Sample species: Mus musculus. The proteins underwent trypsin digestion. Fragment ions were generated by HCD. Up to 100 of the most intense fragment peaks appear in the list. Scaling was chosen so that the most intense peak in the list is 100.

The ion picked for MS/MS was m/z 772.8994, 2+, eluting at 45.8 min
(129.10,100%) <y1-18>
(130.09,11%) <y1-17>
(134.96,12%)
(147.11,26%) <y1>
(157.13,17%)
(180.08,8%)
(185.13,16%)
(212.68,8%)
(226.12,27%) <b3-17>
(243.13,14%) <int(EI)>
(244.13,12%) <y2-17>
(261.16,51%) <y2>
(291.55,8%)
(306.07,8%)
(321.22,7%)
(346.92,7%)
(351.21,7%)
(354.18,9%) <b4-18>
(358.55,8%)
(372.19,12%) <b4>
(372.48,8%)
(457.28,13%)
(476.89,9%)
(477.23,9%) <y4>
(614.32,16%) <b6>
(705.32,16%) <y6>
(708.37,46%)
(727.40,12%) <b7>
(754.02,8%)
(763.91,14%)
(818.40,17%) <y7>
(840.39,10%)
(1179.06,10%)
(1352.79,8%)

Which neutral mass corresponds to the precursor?
Taking the proton mass 1.00728 off the m/z and then multiplying by 2 gives 1543.784 Da.

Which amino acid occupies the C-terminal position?
Lysine, symbol K.

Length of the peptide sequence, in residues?
Residues: 14.

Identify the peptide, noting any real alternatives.
KGGEIEILNNTDNK, 99%

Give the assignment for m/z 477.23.
The ion at m/z 477.23 is y4, corresponding to the last 4 residues (TDNK), charge 1+.

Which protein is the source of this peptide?
Ras GTPase-activating-like protein IQGAP2 (Iqgap2, Q3UQ44), residues 856 to 869.

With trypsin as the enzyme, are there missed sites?
The missed-cleavage count is 1, with no cut after K1.

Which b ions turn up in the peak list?
b4, b6 and b7.